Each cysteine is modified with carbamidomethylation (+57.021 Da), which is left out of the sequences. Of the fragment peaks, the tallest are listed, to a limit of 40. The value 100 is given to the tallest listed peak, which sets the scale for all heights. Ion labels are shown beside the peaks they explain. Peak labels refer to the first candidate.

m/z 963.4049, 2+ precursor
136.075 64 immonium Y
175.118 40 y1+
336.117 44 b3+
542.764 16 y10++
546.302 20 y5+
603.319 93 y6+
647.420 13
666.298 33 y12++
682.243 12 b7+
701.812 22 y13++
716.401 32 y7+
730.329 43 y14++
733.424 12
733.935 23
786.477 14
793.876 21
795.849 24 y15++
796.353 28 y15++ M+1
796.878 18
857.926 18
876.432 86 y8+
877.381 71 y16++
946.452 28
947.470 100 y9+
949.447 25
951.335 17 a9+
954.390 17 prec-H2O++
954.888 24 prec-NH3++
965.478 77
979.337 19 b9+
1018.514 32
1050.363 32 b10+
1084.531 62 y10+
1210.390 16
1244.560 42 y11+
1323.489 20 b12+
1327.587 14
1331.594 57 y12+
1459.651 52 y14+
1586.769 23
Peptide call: GDYMGASCHACIGGTNVR
Chance of being right: 99%
Modifications: only the fixed ones
Elemental formula: C76H120N26O27S3
Theoretical neutral mass: 1924.7978 Da
Matched intensity: 76%
Bond coverage: 13 of 17
Protein: Eukaryotic initiation factor 4A-I (EIF4A1, P60842)
Location: 124-141
Precursor neutral mass: 1924.795 Da
Order taken from the database: G1-D2, G14-V17

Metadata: The specimen is from Homo sapiens. Conditions of this sample: strain: K562; treatment: none (nuclear proteome); extract: nuclear extract, FASP digest; method: label-free, SAX fractionation; fraction: SAX pH 11. Note that fragmentation was by HCD.